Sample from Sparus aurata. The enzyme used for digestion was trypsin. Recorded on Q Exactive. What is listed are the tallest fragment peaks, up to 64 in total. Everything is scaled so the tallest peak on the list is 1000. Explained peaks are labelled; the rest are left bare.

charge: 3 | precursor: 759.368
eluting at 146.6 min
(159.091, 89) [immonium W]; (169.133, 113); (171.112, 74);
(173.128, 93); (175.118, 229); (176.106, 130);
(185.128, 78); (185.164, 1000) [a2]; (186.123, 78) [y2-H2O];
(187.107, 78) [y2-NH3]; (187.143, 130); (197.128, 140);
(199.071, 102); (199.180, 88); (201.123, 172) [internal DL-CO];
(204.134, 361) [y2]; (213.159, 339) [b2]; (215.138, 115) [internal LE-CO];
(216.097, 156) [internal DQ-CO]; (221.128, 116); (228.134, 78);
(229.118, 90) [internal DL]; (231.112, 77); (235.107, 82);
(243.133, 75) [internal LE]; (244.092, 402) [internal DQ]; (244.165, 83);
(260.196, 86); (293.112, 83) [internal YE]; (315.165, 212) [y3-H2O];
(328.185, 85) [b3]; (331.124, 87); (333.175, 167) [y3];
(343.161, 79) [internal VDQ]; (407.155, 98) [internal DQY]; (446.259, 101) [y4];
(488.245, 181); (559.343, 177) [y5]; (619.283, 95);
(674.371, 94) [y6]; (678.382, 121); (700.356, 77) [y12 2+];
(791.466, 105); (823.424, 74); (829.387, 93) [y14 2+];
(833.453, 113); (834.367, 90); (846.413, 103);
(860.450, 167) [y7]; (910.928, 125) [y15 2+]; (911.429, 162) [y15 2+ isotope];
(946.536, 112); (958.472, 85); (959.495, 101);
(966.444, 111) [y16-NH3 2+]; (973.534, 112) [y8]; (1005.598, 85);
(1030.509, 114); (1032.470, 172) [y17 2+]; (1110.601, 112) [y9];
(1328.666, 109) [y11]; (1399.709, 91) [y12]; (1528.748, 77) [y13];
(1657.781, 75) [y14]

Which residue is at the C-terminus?
Lysine (K)

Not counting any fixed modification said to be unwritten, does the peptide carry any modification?
No reportable modification.

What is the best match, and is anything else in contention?
#1 LVDQYEEASMHLWDLLEGK, probability 0.99

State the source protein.
Cell cycle associated protein 1b (CAPRIN1, A0A671X9Y5), residues 187 to 205.

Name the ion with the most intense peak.
m/z 185.164 = a2; the first 2 residues (LV), charge 1+, minus CO.

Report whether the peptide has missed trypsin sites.
There are none.